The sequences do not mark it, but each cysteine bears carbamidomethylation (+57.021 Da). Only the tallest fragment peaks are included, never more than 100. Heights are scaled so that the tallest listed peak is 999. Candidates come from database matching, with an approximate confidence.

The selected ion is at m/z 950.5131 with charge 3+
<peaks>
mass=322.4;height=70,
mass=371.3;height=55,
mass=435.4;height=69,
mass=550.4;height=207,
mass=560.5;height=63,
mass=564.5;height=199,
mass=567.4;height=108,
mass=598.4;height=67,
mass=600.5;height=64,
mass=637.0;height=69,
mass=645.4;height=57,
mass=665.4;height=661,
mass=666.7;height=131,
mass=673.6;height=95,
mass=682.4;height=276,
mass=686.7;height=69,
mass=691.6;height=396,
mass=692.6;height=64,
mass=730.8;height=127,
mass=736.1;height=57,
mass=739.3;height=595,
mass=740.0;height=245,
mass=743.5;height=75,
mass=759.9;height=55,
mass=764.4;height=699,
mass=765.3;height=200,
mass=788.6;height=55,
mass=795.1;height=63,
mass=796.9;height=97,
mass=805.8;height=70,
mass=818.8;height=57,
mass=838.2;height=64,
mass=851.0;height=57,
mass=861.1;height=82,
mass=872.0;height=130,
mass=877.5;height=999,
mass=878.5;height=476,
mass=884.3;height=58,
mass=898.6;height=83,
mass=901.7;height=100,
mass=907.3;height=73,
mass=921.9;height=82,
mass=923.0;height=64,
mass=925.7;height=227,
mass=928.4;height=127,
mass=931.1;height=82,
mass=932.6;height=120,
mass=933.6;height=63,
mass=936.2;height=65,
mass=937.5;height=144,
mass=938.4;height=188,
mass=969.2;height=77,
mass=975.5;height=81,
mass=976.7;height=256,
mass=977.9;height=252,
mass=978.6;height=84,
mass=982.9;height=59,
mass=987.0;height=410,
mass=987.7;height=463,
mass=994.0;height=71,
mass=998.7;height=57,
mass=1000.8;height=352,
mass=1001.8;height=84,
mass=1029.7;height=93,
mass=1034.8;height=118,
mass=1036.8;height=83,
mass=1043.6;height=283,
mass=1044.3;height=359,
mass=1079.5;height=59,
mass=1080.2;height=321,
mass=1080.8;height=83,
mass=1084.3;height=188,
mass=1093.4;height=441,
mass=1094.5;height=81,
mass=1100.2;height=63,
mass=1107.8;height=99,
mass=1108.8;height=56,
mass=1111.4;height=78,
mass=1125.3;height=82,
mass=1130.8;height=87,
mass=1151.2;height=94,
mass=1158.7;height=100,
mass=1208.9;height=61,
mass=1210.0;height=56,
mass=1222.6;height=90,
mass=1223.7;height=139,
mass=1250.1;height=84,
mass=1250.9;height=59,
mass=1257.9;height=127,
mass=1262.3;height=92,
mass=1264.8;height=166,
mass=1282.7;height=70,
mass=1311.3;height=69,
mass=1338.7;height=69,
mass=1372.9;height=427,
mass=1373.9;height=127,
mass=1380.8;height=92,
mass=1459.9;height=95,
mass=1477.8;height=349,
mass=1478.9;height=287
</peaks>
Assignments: y3+ (435.4), y4+ (550.4), b5-H2O+ (560.5), y5+ (665.4), b6-H2O+ (673.6), b6+ (691.6), b6+ M+1 (692.6), y13++ (739.3), y6+ (764.4), y6+ M+1 (765.3), b7+ (788.6), y14++ (796.9), y15++ (861.1), b16++ (872.0), y7+ (877.5), y7+ M+1 (878.5), b8+ (901.7), y16++ (925.7), b17++ (937.5), y8+ (976.7), b18++ (987.0), b9+ (1000.8), b9+ M+1 (1001.8), b19-H2O++ (1034.8), b19++ (1043.6), y19++ (1080.2), b20-H2O++ (1084.3), b20++ (1093.4), y9+ (1107.8), y9+ M+1 (1108.8), y10+ (1222.6), b11+ (1257.9), b23++ (1264.8), b12+ (1372.9), b12+ M+1 (1373.9), y12+ (1380.8), y13+ (1477.8), y13+ M+1 (1478.9)
Peptide matches:
1) TIIHLLPLVEQDPGTN[Deamidated]MVLVDDIFR, 98%
Molecular formula: C129H209N31O39S
Precursor mass error: +4.6 ppm
Share of listed intensity explained: 61%
Bond coverage: 17 of 24
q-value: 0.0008
Protein match: Mitochondrial RNA binding complex 1 subunit (Tb10.70.7960, Q38CK0)
Location: 110-134
Precursor neutral mass: 2848.517 Da
Order not fixed by the main ion series: T1-L6, G14-T15, F24-R25

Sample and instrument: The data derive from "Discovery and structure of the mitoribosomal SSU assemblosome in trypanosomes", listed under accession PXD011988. Organism: Trypanosoma brucei brucei TREU927. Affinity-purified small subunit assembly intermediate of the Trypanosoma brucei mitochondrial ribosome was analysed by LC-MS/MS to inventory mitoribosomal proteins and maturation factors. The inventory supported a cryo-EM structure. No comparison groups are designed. The sample: strain: TREU927; material: affinity-purified mitoribosomal small subunit assembly intermediate. The peptides come from proteins digested with trypsin. The instrument in this experiment was LTQ Orbitrap Elite. Fragment tolerance: 0.5 m/z.